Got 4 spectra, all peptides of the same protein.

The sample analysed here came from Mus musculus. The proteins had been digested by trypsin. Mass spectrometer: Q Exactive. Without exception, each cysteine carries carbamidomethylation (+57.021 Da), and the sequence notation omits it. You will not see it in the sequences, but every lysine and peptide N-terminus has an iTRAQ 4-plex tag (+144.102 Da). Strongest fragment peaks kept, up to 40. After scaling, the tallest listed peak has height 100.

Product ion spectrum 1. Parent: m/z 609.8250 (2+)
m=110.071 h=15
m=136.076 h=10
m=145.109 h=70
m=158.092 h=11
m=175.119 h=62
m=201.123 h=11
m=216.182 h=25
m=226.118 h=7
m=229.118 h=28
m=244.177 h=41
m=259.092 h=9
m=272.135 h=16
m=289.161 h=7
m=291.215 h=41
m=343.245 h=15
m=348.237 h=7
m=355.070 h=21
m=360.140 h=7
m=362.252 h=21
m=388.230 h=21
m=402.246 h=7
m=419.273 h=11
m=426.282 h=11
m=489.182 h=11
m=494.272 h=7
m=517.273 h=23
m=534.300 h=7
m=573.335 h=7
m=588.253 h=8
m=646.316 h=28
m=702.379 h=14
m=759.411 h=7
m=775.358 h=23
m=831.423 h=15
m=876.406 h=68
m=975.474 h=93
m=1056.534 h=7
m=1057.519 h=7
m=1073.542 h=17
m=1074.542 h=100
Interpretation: VVTEEEVNR (confident, 99%)
Identified fragments: 145.109 is whole tag, 158.092 is y1-NH3, 175.119 is y1, 201.123 is internal VT, 216.182 is a1, 229.118 is internal EV, 244.177 is b1, 259.092 is internal EE, 272.135 is y2-NH3, 289.161 is y2, 343.245 is b2, 360.140 is internal TEE, 388.230 is y3, 426.282 is b3-H2O, 489.182 is internal TEEE, 517.273 is y4, 573.335 is b4, 646.316 is y5, 702.379 is b5, 775.358 is y6, 831.423 is b6, 876.406 is y7, 975.474 is y8

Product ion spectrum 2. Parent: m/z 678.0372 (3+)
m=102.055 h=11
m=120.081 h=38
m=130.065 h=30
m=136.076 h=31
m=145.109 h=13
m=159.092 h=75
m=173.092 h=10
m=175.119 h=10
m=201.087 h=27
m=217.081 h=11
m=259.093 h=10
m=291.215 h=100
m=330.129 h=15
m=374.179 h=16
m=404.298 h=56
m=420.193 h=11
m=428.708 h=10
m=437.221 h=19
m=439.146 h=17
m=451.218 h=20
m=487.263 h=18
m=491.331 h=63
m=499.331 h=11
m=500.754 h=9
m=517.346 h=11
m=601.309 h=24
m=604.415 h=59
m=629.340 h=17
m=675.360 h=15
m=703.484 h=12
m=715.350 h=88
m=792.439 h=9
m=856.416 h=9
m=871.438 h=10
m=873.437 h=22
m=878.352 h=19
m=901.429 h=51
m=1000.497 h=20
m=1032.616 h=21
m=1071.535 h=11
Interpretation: NDLNNWVAEEVLSIK (confident, 99%)
Identified fragments: 102.055 is imm E, 145.109 is whole tag, 159.092 is imm W, 173.092 is internal AE-CO, 201.087 is internal AE, 259.093 is internal EE, 291.215 is y1, 330.129 is internal AEE, 374.179 is b2, 404.298 is y2, 487.263 is b3, 491.331 is y3, 601.309 is b4, 604.415 is y4, 703.484 is y5, 715.350 is b5, 873.437 is a6, 901.429 is b6, 1000.497 is b7, 1071.535 is b8

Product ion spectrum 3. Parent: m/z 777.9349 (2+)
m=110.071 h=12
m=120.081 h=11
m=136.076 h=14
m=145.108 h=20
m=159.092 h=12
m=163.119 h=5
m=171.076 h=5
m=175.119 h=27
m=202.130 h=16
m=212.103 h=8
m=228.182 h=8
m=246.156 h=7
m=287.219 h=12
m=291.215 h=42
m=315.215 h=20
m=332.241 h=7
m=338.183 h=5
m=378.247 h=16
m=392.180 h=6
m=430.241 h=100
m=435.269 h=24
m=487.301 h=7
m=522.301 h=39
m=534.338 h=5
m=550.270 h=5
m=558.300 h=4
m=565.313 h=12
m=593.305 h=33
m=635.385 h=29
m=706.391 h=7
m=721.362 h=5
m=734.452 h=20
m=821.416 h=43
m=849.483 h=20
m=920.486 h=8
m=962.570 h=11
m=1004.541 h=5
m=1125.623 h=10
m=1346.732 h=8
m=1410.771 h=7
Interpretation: GLDYIDVLSGSK (confident, 99%)
Identified fragments: 136.076 is imm Y, 145.108 is whole tag, 202.130 is b1, 287.219 is a2, 291.215 is y1, 315.215 is b2, 378.247 is y2, 392.180 is internal LDY, 430.241 is b3, 435.269 is y3, 522.301 is y4, 565.313 is a4, 593.305 is b4, 635.385 is y5, 706.391 is b5, 734.452 is y6, 821.416 is b6, 849.483 is y7, 920.486 is b7, 962.570 is y8, 1125.623 is y9

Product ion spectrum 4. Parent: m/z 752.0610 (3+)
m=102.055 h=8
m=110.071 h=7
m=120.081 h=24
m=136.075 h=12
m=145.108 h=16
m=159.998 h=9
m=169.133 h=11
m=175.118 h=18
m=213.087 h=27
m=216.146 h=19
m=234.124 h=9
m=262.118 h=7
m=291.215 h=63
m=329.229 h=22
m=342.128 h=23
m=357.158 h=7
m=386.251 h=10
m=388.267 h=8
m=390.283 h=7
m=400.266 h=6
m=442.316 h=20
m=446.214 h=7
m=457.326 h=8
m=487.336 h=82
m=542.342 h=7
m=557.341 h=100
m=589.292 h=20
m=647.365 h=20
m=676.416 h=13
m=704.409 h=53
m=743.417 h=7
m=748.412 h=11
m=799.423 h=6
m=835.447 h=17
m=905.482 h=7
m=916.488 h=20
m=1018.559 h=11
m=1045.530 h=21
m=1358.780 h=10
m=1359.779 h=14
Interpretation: AILDFPDELNFSTCPVK (confident, 99%)
Identified fragments: 102.055 is imm E, 120.081 is imm F, 145.108 is whole tag, 213.087 is internal PD, 216.146 is b1, 234.124 is internal NF-CO, 262.118 is internal NF, 291.215 is y1, 329.229 is b2, 342.128 is internal PDE, 357.158 is internal CPV, 390.283 is y2, 442.316 is b3, 487.336 is y3, 557.341 is b4, 647.365 is y4, 676.416 is a5, 704.409 is b5, 748.412 is y5, 835.447 is y6, 916.488 is b7, 1045.530 is b8

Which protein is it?
Hydrocephalus-inducing protein (Hydin, Q80W93).